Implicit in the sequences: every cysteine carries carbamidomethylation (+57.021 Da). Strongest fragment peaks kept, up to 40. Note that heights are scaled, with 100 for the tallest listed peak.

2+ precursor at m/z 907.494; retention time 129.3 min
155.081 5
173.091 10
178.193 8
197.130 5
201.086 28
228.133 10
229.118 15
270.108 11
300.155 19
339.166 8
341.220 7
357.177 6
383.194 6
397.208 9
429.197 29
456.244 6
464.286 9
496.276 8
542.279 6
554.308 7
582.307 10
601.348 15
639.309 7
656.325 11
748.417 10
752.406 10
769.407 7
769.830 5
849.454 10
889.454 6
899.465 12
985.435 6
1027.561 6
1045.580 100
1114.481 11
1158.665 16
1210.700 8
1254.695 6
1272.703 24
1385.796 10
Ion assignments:
mz,ion
464.286,y4
601.348,y5 +H
748.417,y6 +F
849.454,y7 +T
1045.580,y9 +PV
1158.665,y10 +I
1272.703,y11 +N
1385.796,y12 +I
201.086,b2 +AE
300.155,b3 +V
429.197,b4 +E
542.279,b5 +I
656.325,b6 +N
769.407,b7 +I
1027.561,y9-H2O
1254.695,y11-H2O
173.091,a2
197.130,internal PV
228.133,internal IN
229.118,internal EV
339.166,internal EIN-H2O
341.220,internal INI
357.177,internal EIN
456.244,internal VEIN
Best hit: AEVEINIPVTFHGLFK
ID confidence: 99%
PTMs: none; Calculated mass: 1812.9774 Da; Explained intensity: 74%; Protein match: Retinoid isomerohydrolase (RPE65, Q16518); Species: Homo sapiens; Measured neutral mass: 1812.973 Da

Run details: Species sampled: Homo sapiens. The sample: material: retinal pigment epithelium, organelle-enriched fraction; clinical group: early AMD (Minnesota Grading System stage 2). Proteins were digested with trypsin. Instrument for these spectra: Orbitrap Fusion Lumos.